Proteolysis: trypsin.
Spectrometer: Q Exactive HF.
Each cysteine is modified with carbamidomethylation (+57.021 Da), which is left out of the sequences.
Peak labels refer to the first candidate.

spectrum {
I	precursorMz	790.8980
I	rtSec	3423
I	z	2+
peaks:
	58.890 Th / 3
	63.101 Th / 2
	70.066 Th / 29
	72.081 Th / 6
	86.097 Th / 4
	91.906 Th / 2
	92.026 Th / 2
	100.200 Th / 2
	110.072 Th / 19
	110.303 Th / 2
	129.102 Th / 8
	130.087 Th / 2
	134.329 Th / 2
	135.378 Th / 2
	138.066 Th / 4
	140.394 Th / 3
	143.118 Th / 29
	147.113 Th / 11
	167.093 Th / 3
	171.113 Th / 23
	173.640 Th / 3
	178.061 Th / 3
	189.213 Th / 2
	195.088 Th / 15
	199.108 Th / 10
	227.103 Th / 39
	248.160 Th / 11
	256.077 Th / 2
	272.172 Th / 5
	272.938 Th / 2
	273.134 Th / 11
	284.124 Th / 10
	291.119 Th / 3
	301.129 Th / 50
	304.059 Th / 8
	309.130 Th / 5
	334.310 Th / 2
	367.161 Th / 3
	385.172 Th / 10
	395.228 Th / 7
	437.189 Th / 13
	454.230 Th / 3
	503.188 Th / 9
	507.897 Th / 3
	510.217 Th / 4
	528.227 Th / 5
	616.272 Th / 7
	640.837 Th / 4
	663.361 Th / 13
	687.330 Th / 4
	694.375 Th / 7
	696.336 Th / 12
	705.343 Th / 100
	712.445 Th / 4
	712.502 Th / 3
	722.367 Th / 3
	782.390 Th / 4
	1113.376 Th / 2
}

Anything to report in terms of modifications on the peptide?
None.

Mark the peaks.
y2	272.17
y5	663.36
y11^2+	640.84
y12^2+	722.37
b2	301.13
b4	503.19
b5	616.27
a2	273.13
precursor-NH3^2+	782.39
imm(P)	70.07
imm(L/I)	86.10
imm(H)	110.07

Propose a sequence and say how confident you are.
{"HYSDLSSKPFFPR": 0.99}